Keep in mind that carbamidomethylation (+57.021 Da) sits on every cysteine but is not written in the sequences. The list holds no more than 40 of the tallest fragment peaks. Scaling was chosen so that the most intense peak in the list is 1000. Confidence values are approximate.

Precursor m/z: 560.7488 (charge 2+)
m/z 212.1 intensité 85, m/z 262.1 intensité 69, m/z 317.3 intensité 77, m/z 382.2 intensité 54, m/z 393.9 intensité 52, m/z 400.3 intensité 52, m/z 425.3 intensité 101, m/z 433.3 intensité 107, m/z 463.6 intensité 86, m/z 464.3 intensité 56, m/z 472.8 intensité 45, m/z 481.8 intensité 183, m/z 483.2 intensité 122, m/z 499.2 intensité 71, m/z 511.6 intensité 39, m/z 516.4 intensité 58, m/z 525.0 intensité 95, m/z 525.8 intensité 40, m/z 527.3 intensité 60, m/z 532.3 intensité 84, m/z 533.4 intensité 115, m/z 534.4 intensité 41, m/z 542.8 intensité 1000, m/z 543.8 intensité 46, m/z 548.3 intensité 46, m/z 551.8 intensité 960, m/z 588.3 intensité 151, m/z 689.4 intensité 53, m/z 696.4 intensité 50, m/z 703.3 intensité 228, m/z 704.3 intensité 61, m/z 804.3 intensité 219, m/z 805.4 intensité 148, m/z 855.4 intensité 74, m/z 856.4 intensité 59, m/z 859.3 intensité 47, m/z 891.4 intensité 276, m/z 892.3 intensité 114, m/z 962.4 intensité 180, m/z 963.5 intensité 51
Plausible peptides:
1) ASASTDYYSR | secure
PTMs: none
Monoisotopic mass: 1119.4833 Da
Mass error: -0.2 ppm
Explained intensity: 53%
Bond coverage: 7 of 9
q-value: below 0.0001
Ions assigned: b3-H2O+ (212.1), y2+ (262.1), b4+ (317.3), b5-H2O+ (400.3), y3+ (425.3), y8++ (481.8), prec-H2O++ (551.8), y4+ (588.3), b7+ (696.4), y5+ (703.3), y5+ isotope (704.3), y6+ (804.3), b8+ (859.3), y7+ (891.4), y7+ isotope (892.3), y8+ (962.4), y8+ isotope (963.5)

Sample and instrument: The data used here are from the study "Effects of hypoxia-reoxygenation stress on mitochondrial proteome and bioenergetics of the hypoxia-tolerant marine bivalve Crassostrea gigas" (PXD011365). Source species: Magallana gigas. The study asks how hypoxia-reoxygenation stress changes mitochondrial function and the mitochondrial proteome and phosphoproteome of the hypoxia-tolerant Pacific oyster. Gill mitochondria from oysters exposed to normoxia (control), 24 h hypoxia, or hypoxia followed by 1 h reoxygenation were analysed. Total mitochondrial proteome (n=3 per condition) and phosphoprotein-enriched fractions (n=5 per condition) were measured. Sample conditions: material: gill mitochondria; extract: phosphoprotein-enriched mitochondrial proteins. The protein sample was treated with trypsin for digestion. Low-resolution MS/MS; allow 0.5 m/z on fragment masses.